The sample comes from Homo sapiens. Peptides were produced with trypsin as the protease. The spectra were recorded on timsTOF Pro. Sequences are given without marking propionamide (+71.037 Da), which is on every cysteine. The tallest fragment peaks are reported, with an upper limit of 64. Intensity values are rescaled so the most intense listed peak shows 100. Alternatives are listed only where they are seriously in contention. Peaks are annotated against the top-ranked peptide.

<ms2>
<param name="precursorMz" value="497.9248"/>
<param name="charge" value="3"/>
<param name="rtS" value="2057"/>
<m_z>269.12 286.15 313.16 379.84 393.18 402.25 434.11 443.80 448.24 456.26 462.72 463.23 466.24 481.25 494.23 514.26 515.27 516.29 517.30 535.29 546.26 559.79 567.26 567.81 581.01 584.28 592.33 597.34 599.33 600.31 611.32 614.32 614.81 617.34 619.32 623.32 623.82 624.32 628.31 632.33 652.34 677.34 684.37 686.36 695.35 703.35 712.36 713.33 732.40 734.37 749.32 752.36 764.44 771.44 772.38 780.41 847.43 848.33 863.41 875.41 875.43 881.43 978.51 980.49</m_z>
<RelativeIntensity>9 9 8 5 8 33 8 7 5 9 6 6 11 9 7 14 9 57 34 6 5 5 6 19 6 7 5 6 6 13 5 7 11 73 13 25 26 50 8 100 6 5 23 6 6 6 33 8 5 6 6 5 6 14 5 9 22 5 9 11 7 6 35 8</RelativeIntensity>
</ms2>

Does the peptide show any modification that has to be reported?
The answer is no.

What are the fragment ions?
m/z 402.25: y3
m/z 516.29: y4
m/z 617.34: y5
m/z 780.41: y6
m/z 881.43: y7
m/z 978.51: y8
m/z 567.81: y9^2
m/z 632.33: y10^2
m/z 514.26: b4
m/z 611.32: b5
m/z 712.36: b6
m/z 875.43: b7
m/z 599.33: y5-H2O
m/z 600.31: y5-NH3
m/z 481.25: y8-NH3^2
m/z 623.32: y10-H2O^2
m/z 623.82: y10-NH3^2
m/z 684.37: a6
m/z 847.43: a7
m/z 286.15: int. ER

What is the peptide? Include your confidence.
DIERPTYTNLNR
Reliability: 0.99

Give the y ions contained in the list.
y3, y4, y5, y6, y7, y8, y9 and y10.

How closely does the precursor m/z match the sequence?
theoretical_mz=497.9232; error=+3.2 ppm.

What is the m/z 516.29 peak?
m/z 516.29 is identified as y4, representing the last 4 residues (NLNR), charge 1+.